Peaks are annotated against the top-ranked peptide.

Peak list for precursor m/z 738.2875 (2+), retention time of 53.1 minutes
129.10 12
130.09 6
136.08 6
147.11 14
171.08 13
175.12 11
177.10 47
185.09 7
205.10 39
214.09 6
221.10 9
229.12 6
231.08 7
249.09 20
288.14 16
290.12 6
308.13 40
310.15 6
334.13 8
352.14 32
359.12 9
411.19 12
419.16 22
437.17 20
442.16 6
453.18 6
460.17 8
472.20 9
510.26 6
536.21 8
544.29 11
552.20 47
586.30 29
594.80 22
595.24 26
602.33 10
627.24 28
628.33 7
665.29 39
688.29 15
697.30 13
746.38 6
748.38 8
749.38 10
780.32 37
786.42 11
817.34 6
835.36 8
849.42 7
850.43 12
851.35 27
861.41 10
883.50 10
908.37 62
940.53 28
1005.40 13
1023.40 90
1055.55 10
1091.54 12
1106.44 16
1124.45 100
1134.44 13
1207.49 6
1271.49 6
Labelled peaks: 147.11 = y(1), 308.13 = y(2), 437.17 = y(3), 552.20 = y(4), 665.29 = y(5), 780.32 = y(6), 851.35 = y(7), 908.37 = y(8), 1023.40 = y(9), 1124.45 = y(10), 1271.49 = y(11), 205.10 = b(2), 352.14 = b(3), 453.18 = b(4), 129.10 = y(1)-H2O, 130.09 = y(1)-NH3, 290.12 = y(2)-H2O, 419.16 = y(3)-H2O, 1005.40 = y(9)-H2O, 1106.44 = y(10)-H2O, 1207.49 = y(11)-CH4SO, 627.24 = y(11)-H2O^2+, 288.14 = b(3)-CH4SO, 334.13 = b(3)-H2O, 177.10 = a(2), 221.10 = internal M[+15.9949]T-CO, 229.12 = internal DI, 231.08 = internal M[+15.9949]T-H2O, 249.09 = internal M[+15.9949]T, 359.12 = internal N[+0.9840]GAD
Top candidate: GFM[+15.9949]TN[+0.9840]GADIDEC[+58.0055]K
Certainty: 99%
Alternatives: -
Modified residues: oxidation on M3, deamidation on N5 and carboxymethylation on C12
Precursor mass error: +0.8 ppm
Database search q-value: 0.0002

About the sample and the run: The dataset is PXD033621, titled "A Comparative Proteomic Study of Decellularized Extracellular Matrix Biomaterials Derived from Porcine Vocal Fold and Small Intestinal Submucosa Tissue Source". The sample is from Sus scrofa. The proteins underwent trypsin digestion. MS used: Orbitrap Fusion.